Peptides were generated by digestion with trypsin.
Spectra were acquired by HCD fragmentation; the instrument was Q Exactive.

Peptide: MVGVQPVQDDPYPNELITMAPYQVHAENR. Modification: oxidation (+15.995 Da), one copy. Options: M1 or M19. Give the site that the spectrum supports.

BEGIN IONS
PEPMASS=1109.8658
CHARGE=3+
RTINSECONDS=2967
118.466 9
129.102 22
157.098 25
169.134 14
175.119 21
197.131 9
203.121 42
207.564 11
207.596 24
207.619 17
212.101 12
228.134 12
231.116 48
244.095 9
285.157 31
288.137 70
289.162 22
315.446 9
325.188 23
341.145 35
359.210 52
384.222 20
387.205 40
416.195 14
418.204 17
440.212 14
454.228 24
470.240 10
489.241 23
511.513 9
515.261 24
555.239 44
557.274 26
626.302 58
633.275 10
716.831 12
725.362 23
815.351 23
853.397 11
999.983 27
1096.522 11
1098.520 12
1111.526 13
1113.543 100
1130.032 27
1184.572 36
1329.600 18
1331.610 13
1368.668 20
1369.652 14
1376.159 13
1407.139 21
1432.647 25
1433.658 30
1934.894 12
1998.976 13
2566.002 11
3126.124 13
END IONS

Ion(s) b2 at 231.116, b3 at 288.137 and b4 at 387.205: match for M19, no match for M1. M19 carries the modification: MVGVQPVQDDPYPNELITM(ox)APYQVHAENR.

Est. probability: 99%
Matched peaks: 129.102 [int(VG-28)], 157.098 [int(VG)], 175.119 [y1], 203.121 [a2], 212.101 [int(PN)], 228.134 [int(VQ)], 231.116 [b2], 285.157 [int(GVQ)], 288.137 [b3], 289.162 [y2], 325.188 [int(VQP)], 341.145 [int(PNE)], 359.210 [a4], 384.222 [int(VGVQ)], 387.205 [b4], 418.204 [y3], 440.212 [int(PVQD)], 454.228 [int(PNEL)], 489.241 [y4], 515.261 [b5], 555.239 [int(PVQDD)], 557.274 [y9^2+], 626.302 [y5], 716.831 [y12^2+], 725.362 [y6], 999.983 [y17^2+], 1096.522 [y9-17], 1113.543 [y9], 1130.032 [y19^2+], 1184.572 [y10], 1329.600 [b12], 1331.610 [y11], 1368.668 [y12-64], 1407.139 [y24^2+], 1432.647 [y12], 1433.658 [y12 13C], 1998.976 [y17]